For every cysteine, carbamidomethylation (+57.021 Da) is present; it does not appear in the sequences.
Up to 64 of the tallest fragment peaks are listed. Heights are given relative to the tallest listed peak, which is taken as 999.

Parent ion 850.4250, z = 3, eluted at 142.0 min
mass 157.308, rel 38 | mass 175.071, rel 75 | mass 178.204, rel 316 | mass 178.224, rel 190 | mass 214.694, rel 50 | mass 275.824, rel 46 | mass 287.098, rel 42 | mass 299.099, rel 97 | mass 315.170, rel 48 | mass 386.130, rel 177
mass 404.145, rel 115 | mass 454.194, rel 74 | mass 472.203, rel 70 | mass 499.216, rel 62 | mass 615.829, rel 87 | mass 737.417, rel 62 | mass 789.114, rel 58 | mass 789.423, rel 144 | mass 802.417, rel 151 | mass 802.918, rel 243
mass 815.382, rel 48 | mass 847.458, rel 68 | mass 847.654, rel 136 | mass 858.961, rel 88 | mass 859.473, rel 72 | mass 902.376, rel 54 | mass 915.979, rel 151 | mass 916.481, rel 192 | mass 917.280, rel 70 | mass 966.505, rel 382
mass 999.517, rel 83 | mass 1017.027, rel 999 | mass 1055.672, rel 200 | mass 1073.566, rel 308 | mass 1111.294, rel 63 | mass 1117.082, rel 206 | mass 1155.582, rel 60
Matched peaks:
m/z 789.423: y7
m/z 615.829: y11++
m/z 802.417: y14++
m/z 858.961: y15++
m/z 915.979: y16++
m/z 966.505: y17++
m/z 1017.027: y18++
m/z 1073.566: y19++
m/z 1117.082: y20++
m/z 404.145: b4
m/z 299.099: b3-H2O
m/z 386.130: b4-H2O
m/z 499.216: b5-H2O
m/z 175.071: a2
m/z 315.170: internal NSL
m/z 802.918: y14++ M+1
m/z 916.481: y16++ M+1
Peptide: DSNSLTTNIMEILRGDIVSSNNR (probable)
Precursor mass error: -0.8 ppm; Bonds covered: 9 of 22; Precursor neutral mass: 2548.253 Da; Residues whose order the peaks leave open: D1-N3, M10-I12, L13-D16, I17-R23

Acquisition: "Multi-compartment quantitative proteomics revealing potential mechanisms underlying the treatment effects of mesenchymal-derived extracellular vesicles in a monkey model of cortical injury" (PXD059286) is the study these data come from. In terms of species, the sample is from Macaca mulatta. Recorded for this sample: material: depleted plasma; health: cortical injury of primary motor cortex; time: 14 days after injury (before second infusion). The proteins were cleaved with trypsin. Note that the data were acquired on Orbitrap Fusion Lumos with HCD fragmentation.